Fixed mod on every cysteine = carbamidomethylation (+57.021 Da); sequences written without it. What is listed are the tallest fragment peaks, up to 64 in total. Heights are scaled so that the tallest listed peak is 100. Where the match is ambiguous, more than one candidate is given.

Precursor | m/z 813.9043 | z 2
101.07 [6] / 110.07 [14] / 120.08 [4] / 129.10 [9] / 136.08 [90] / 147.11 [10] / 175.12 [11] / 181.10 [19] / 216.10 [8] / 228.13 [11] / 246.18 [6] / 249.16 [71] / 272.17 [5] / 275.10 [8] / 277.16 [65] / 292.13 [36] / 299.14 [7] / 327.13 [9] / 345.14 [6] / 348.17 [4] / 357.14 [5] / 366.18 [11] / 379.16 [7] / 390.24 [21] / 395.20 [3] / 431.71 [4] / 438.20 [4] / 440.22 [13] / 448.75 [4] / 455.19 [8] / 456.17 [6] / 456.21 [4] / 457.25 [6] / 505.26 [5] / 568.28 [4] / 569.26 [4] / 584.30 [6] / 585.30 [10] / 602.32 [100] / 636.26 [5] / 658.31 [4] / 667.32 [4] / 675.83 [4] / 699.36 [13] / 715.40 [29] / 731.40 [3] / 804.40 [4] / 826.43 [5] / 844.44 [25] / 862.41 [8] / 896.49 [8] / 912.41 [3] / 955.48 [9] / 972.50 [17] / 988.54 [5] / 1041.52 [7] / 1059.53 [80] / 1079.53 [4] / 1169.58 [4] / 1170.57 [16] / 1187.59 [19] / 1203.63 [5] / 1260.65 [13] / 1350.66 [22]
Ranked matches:
  LYYQSQELPN(+0.98)GSVK, almost certain
Modifications: deamidation on N10 | Formula: C73H111N17O25 | Backbone bonds with an ion: 11 of 13 | Measured neutral mass: 1625.794 Da
Annotation:
- 147.11: y1
- 246.18: y2
- 390.24: y4
- 505.26: y5
- 602.32: y6
- 715.40: y7
- 844.44: y8
- 972.50: y9
- 1059.53: y10
- 1187.59: y11
- 1350.66: y12
- 675.83: y12²⁺
- 277.16: b2
- 440.22: b3
- 568.28: b4
- 912.41: b7
- 129.10: y1-H2O
- 584.30: y6-H2O
- 826.43: y8-H2O
- 955.48: y9-NH3
- 1041.52: y10-H2O
- 1169.58: y11-H2O
- 1170.57: y11-NH3
- 667.32: y12-NH3²⁺
- 249.16: a2
- 216.10: int QS
- 292.13: int YQ
- 299.14: int YY-CO
- 327.13: int YY
- 345.14: int SQE
- 357.14: int PN(+0.98)GS
- 379.16: int YQS
- 455.19: int YYQ
- 456.21: int PN(+0.98)GSV
- 101.07: imm Q
- 136.08: imm Y

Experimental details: Derived from Homo sapiens. Recorded for this sample: material: kidney tissue; method: LC-MS/MS, Q Exactive HF. Precursors were fragmented using HCD.